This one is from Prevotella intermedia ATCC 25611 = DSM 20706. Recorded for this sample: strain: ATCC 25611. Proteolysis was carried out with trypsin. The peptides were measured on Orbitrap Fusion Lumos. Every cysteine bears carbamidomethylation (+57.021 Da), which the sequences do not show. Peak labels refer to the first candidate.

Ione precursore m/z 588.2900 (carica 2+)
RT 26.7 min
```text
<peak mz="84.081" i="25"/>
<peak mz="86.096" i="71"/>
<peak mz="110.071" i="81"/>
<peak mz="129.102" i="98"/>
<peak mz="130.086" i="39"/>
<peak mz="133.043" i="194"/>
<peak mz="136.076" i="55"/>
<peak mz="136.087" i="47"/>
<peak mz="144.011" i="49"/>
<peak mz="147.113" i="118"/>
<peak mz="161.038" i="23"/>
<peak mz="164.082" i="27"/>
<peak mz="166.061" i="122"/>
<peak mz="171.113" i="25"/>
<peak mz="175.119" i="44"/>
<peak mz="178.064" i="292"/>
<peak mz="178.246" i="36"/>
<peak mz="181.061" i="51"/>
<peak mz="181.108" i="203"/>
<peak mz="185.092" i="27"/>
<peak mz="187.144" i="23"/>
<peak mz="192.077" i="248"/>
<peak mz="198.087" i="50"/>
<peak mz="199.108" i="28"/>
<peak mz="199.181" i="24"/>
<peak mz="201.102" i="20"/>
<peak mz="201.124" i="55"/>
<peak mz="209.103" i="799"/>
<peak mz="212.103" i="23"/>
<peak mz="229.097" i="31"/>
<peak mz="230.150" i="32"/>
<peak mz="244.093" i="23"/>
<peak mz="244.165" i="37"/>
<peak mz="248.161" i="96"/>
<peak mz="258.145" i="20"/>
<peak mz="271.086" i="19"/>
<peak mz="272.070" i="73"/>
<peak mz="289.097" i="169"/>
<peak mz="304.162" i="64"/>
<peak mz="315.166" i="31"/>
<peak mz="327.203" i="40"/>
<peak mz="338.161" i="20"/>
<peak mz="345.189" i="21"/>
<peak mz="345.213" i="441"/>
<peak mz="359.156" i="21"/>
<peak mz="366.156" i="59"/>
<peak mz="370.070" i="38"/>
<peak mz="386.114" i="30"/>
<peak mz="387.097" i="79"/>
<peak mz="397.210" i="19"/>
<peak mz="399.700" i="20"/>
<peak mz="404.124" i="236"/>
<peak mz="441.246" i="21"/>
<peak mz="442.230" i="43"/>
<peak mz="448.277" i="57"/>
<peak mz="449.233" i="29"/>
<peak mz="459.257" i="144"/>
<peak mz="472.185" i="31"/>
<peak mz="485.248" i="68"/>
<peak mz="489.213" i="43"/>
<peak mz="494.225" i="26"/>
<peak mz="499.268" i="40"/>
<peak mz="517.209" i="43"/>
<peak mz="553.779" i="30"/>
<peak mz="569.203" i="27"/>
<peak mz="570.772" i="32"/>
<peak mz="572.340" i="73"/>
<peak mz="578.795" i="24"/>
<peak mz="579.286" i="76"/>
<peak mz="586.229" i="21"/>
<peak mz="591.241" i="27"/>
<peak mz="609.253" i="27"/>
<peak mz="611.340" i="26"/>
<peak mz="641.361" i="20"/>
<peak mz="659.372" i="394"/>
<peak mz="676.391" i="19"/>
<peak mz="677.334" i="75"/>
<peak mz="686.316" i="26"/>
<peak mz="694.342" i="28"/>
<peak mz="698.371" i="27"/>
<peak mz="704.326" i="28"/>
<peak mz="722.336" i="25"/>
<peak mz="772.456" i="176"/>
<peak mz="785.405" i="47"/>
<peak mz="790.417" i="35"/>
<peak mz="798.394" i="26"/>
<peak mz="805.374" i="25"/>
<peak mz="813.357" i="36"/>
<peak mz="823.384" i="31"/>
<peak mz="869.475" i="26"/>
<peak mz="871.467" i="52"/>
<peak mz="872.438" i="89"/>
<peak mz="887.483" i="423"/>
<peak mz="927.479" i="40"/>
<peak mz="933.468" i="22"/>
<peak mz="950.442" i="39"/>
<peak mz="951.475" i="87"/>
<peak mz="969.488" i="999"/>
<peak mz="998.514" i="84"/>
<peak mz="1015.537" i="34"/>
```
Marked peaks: y1 = 147.113, y2 = 248.161, y3 = 345.213, y4 = 459.257, y5 = 572.340, y6 = 659.372, y7 = 772.456, y8 = 887.483, y9 = 1015.537, b2 = 289.097, b3 = 404.124, b4 = 517.209, y1-H2O = 129.102, y1-NH3 = 130.086, y2-H2O = 230.150, y3-H2O = 327.203, y4-H2O = 441.246, y4-NH3 = 442.230, y6-H2O = 641.361, y8-H2O = 869.475, y9-NH3 = 998.514, y9-H2O 2+ = 499.268, b2-H2O = 271.086, b2-NH3 = 272.070, b3-H2O = 386.114, b3-NH3 = 387.097, b5-H2O = 586.229, b7-H2O = 813.357, a1 = 133.043, a4 = 489.213, precursor-H2O 2+ = 579.286, int SLN = 315.166, Imm-K-NH3 = 84.081, Imm-L/I = 86.096
Interpretation: CQDISLNPTK
Chance of being right: 99%
Close rivals: none in contention
Modifications: only the fixed ones; Theoretical neutral mass: 1174.5652 Da; Precursor error: +0.2 ppm; Explained intensity: 42%; Cleavages seen: 9 of 9; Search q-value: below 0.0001; Residues the ladder does not order: none